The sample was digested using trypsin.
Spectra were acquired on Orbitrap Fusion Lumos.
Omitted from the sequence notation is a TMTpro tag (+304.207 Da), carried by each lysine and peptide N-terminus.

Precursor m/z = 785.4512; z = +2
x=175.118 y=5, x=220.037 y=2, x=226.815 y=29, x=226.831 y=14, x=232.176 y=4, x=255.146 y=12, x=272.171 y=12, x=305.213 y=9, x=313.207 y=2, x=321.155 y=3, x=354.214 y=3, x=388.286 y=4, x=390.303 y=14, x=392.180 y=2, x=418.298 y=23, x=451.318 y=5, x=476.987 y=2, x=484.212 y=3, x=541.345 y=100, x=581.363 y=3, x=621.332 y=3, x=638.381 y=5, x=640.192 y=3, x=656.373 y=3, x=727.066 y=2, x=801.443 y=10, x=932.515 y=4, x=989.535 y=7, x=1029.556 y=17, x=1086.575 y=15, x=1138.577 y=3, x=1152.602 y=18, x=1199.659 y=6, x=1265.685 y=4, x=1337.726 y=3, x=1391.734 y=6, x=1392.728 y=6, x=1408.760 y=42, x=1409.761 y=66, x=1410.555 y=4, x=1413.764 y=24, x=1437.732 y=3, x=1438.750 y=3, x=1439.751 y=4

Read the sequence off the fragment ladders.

Precursor record: m/z 785.4512 | charge 2+ | neutral mass 1568.888 Da.

Reading from the C-terminal end, the y series starts at water plus a proton (19.018):
y1 175.118: +156.100 = R
y2 272.171: +97.053 = P
y ion 541.345: +269.174 = maybe L/I + R; order not shown
y ion 656.373: +115.028 = D
y ion 932.515: +276.142 = maybe L/I + Y; order not shown
y ion 989.535: +57.020 = G
y ion 1152.602: +163.067 = Y
Intact peptide (MH+) less the final y ion: 417.29 = L/I with the terminal +304.21

b series from the N-terminal end, starting value H+ (1.007):
b1 418.298: +417.291 = L/I with the terminal +304.21
b2 581.363: +163.065 = Y
b3 638.381: +57.018 = G
b4 801.443: +163.062 = Y
b6 1029.556: +228.113 = maybe D + L/I, or E + V, or M + P; order not shown
b7 1086.575: +57.019 = G
b8 1199.659: +113.084 = L/I
Last b -> MH+ - H2O (whole peptide): 352.23 = a gap, not read here

Joining the ladders at b 801.443 and y 656.373: 113.09 = L/I
Joining the ladders at b 1199.659 and y 272.171: 99.07 = V

The matched sequence, LYGYLDGLVPR, has a theoretical mass of 1568.889 Da. The steps do not tell L from I, so the letters chosen there are not shown by the ladders.

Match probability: 0.99
Peak annotations:
- 175.118: y1
- 255.146: y2-NH3
- 272.171: y2
- 305.213: cleaved tag
- 354.214: y3-NH3
- 390.303: a1
- 392.180: internal YLD
- 418.298: b1
- 541.345: y5
- 581.363: b2
- 638.381: b3
- 656.373: y6
- 801.443: b4
- 932.515: y8
- 989.535: y9
- 1029.556: b6
- 1086.575: b7
- 1152.602: y10
- 1199.659: b8